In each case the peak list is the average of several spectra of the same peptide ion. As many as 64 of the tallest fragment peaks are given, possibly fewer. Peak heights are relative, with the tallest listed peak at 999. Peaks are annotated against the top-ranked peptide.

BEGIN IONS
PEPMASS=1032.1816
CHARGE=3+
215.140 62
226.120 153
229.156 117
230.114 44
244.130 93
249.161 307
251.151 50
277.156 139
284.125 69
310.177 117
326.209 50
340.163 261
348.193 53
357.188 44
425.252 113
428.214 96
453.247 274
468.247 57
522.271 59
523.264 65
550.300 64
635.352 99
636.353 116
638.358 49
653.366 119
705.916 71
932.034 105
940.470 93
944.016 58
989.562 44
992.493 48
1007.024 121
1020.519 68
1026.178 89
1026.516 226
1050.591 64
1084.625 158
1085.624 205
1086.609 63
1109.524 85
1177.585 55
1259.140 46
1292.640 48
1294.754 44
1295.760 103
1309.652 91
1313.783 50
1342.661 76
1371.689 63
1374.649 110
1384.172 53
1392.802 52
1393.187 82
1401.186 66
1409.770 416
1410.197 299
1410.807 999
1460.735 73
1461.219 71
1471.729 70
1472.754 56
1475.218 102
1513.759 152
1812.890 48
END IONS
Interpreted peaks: 249.161 [a2]; 277.156 [b2]; 310.177 [y2]; 348.193 [b3]; 357.188 [internal-ARE]; 468.247 [y4]; 1007.024 [y18²⁺]; 1026.178 [parent-H2O³⁺]; 1026.516 [parent-NH3³⁺]; 1259.140 [y22²⁺]; 1309.652 [b11]; 1342.661 [b24²⁺]; 1384.172 [b25-H2O²⁺]; 1393.187 [b25²⁺]; 1401.186 [y25-NH3²⁺]
Putative IDs:
- YIAETFLEDAREVNNVRGMLGFTGTYK (0.90)
Modified residues: none
Molecular formula: C138H212N36O43S
Monoisotopic mass: 3093.5230 Da
Matched intensity: 21%
Order not fixed by the main ion series: Y1-I2, E4-T5, F6-D9, A10-R11, E12-T23, Y26-K27

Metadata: Source organism: Escherichia coli. The method of fragmentation was HCD.